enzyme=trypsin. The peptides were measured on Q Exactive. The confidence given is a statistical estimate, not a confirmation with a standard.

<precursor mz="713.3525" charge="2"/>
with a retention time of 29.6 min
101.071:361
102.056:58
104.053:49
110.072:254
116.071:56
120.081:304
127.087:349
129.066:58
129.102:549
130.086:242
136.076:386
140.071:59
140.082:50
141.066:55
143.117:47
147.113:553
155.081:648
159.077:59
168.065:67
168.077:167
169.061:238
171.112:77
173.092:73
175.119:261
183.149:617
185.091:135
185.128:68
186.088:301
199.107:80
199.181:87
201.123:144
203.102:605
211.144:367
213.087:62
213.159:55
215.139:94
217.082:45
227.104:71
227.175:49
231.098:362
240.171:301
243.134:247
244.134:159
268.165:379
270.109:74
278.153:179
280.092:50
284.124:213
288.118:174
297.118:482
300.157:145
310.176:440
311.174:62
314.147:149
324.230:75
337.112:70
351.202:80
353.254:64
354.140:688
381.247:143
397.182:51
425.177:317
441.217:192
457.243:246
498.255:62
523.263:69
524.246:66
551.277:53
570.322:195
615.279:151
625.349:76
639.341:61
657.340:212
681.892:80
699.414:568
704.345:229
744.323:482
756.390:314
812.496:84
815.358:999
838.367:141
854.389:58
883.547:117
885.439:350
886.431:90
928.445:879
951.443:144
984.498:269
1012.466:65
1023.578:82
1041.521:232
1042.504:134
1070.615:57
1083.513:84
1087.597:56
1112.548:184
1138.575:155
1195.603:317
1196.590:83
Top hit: TEGPIIASTDYMK, confident
Mods: none | Chemical formula: C62H100N14O22S | Theoretical neutral mass: 1424.6857 Da | Mass error: +3.3 ppm | Explained intensity: 38% | Cleavages seen: 9 of 12
Peak labels: y7 = 815.358 | y8 = 928.445 | a2 = 203.102 | y1 = 147.113 | y1-H2O = 129.102 | y6 = 744.323 | immonium Y = 136.076 | internal GPI = 268.165 | b2 = 231.098 | y11 = 1195.603 | y1-NH3 = 130.086 | y9 = 1041.521 | p-H2O(2+) = 704.345 | internal EGP = 284.124 | y3 = 441.217 | y2 = 278.153 | b3 = 288.118 | y10 = 1138.575 | internal GPII = 381.247 | internal PII = 324.230 | b3-H2O = 270.109 | b2-H2O = 213.087 | b5 = 498.255 | immonium E = 102.056 | immonium M = 104.053